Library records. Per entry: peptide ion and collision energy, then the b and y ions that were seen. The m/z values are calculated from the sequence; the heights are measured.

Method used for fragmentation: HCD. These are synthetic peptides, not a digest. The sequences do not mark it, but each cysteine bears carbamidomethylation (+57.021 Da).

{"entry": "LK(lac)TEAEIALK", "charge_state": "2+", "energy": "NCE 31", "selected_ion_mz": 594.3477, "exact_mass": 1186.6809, "peaks": [[1074.604, 10, "y9"], [928.499, 4, "b8"], [874.488, 96, "y8"], [857.461, 7, "b7"], [773.440, 22, "y7"], [744.377, 3, "b6"], [644.398, 13, "y6"], [573.361, 6, "y5"], [544.298, 11, "b4"], [537.806, 9, "y9++"], [444.318, 10, "y4"], [415.255, 9, "b3"], [331.234, 13, "y3"], [314.207, 63, "b2"], [260.197, 26, "y2"], [147.113, 100, "y1"]]}

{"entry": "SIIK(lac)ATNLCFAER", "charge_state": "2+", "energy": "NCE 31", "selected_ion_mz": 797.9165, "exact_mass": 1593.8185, "peaks": [[1394.710, 1, "y11"], [1281.626, 1, "y10"], [1073.566, 13, "b9"], [913.535, 4, "b8"], [795.382, 6, "y6"], [686.408, 2, "b6"], [585.361, 4, "b5"], [541.258, 2, "y9++"], [522.267, 18, "y4"], [514.324, 14, "b4"], [375.199, 12, "y3"], [314.207, 53, "b3"], [304.162, 10, "y2"], [201.123, 100, "b2"], [175.119, 64, "y1"]]}

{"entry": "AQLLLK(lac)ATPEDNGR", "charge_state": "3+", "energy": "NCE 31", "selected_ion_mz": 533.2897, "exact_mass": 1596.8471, "peaks": [[1172.591, 1, "y10"], [1059.506, 1, "y9"], [911.556, 3, "b8"], [859.390, 14, "y8"], [810.508, 5, "b7"], [788.353, 19, "y7"], [739.471, 8, "b6"], [687.306, 100, "y6"], [590.253, 18, "y5"], [586.799, 2, "y10++"], [569.329, 2, "b10++"], [539.355, 14, "b5"], [461.210, 17, "y4"], [426.271, 13, "b4"], [405.758, 1, "b7++"], [394.680, 6, "y7++"], [370.239, 5, "b6++"], [346.183, 22, "y3"], [344.156, 44, "y6++"], [313.187, 25, "b3"], [232.140, 2, "y2"], [200.103, 54, "b2"], [175.119, 33, "y1"]]}

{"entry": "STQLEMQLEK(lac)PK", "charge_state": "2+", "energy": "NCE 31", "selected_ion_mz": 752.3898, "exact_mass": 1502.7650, "peaks": [[1187.634, 37, "y9"], [1074.550, 36, "y8"], [945.507, 48, "y7"], [931.455, 18, "b8"], [814.467, 33, "y6"], [690.313, 5, "b6"], [686.408, 22, "y5"], [594.321, 8, "y9++"], [573.324, 19, "y4"], [559.272, 76, "b5"], [444.282, 57, "y3"], [317.146, 60, "b3"], [244.166, 88, "y2"], [147.113, 100, "y1"]]}

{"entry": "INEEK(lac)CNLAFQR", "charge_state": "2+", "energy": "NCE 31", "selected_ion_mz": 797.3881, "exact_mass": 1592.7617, "peaks": [[1073.493, 2, "b8"], [960.409, 2, "b7"], [748.410, 41, "y6"], [740.846, 5, "y11++"], [686.336, 2, "b5"], [683.825, 1, "y10++"], [634.367, 19, "y5"], [521.283, 61, "y4"], [486.219, 8, "b4"], [450.246, 60, "y3"], [357.177, 69, "b3"], [303.178, 43, "y2"], [228.134, 40, "b2"], [175.119, 100, "y1"]]}

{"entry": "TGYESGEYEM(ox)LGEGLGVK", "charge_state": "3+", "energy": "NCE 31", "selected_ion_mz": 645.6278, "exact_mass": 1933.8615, "peaks": [[1519.589, 4, "b14"], [1276.504, 1, "b11"], [1163.420, 6, "b10"], [1048.534, 15, "y10"], [1016.384, 9, "b9"], [919.492, 17, "y9"], [917.414, 6, "y17++"], [887.342, 9, "b8"], [807.372, 54, "y15++"], [772.456, 47, "y8"], [742.851, 5, "y14++"], [724.278, 30, "b7"], [659.372, 100, "y7"], [602.351, 16, "y6"], [595.236, 13, "b6"], [538.214, 8, "b5"], [473.308, 26, "y5"], [460.250, 11, "y9++"], [451.182, 5, "b4"], [322.140, 21, "b3"], [303.203, 31, "y3"], [237.158, 3, "y5++"], [147.113, 83, "y1"]]}

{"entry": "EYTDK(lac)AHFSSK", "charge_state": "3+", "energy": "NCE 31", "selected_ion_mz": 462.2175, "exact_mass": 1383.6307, "peaks": [[1092.532, 1, "y9"], [991.484, 7, "y8"], [876.457, 13, "y7"], [709.304, 1, "b5"], [676.341, 42, "y6"], [628.301, 3, "y10++"], [605.304, 35, "y5"], [576.254, 1, "b9++"], [546.770, 100, "y9++"], [496.246, 81, "y8++"], [468.245, 37, "y4"], [459.204, 2, "b7++"], [438.732, 67, "y7++"], [394.161, 1, "b3"], [390.674, 1, "b6++"], [355.156, 1, "b5++"], [338.674, 19, "y6++"], [321.177, 35, "y3"], [303.156, 14, "y5++"], [293.113, 6, "b2"], [234.626, 2, "y4++"], [234.145, 24, "y2"], [147.113, 36, "y1"]]}

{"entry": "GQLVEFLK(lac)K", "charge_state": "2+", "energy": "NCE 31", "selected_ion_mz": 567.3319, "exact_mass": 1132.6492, "peaks": [[948.576, 23, "y7"], [835.492, 29, "y6"], [787.435, 6, "b7"], [674.351, 1, "b6"], [607.381, 14, "y4"], [538.821, 1, "y8++"], [527.282, 1, "b5"], [460.313, 12, "y3"], [398.240, 14, "b4"], [368.716, 1, "y5++"], [347.229, 26, "y2"], [299.171, 32, "b3"], [186.087, 100, "b2"], [147.113, 28, "y1"]]}